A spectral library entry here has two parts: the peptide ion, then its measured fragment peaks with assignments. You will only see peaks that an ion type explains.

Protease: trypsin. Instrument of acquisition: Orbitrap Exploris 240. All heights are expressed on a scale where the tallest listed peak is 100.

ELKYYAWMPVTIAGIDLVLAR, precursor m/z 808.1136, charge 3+
159.092 23 immonium W
169.133 29 internal PV-CO
175.119 30 y1
183.113 14 internal VT-H2O
197.129 20 internal PV
201.124 17 internal VT
280.165 39 internal PVT-H2O
298.176 23 internal PVT
571.393 31 y5
686.420 22 y6
768.398 17 b6
799.504 15 y7
856.525 100 y8
927.562 92 y9
954.467 18 b7
1067.510 12 b8-H2O
1085.511 28 b8
1141.697 39 y11
Assignment confidence: almost certain, 99%

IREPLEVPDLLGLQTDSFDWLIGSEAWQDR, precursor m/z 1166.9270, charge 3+
159.092 9 immonium W
175.119 21 y1
213.087 13 internal PD
290.146 9 y2
326.171 11 internal EVP
418.205 13 y3
439.256 5 internal PLEV
604.284 13 y4
609.371 9 b5
675.321 19 y5
738.416 27 b6
804.361 9 y6
809.490 7 a7
837.482 50 b7
891.394 17 y7
948.416 100 y8
1049.563 22 b9
1061.500 60 y9
1162.653 13 b10
1174.587 29 y10
1275.734 22 b11
1332.767 13 b12
1360.666 16 y11
1445.848 14 b13
1475.686 15 y12
1573.903 6 b14
1925.889 7 y16
1926.885 9 y16 iso1
Assignment confidence: almost certain, 99%